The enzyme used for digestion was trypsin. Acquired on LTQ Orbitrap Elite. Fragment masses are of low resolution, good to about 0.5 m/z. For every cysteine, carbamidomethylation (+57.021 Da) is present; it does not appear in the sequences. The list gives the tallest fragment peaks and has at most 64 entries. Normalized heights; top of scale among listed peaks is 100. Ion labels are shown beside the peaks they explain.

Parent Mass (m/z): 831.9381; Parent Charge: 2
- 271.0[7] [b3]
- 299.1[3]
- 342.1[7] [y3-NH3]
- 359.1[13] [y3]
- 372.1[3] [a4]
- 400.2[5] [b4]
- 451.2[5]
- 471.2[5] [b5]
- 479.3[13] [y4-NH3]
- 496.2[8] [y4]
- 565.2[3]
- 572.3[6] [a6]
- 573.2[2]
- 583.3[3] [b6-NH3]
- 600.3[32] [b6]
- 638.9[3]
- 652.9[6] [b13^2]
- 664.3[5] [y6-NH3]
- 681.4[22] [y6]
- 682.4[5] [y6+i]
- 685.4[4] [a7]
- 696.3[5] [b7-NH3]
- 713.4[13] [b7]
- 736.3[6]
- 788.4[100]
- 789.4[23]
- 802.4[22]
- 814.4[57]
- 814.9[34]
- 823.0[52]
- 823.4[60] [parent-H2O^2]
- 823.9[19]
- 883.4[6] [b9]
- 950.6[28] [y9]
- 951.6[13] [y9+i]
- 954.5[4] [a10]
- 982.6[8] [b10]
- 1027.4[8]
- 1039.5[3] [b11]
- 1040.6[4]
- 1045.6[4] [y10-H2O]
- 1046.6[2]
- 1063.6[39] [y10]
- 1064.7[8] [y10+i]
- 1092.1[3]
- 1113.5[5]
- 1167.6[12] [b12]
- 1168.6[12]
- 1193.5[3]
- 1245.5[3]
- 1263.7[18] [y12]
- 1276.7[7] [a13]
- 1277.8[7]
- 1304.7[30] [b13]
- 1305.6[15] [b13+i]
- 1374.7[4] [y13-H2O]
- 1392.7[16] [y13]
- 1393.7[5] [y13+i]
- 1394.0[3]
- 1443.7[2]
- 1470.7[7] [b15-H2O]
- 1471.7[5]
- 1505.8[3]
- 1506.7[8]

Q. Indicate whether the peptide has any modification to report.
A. Nope.

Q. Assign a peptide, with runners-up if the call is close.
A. GGREAEIIGVGQHPSR [0.99]

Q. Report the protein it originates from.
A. Cell division protein FtsA (ftsA, A0A1E7YTM9), residues 28 to 43.

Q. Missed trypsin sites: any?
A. 1, C-terminal to R3.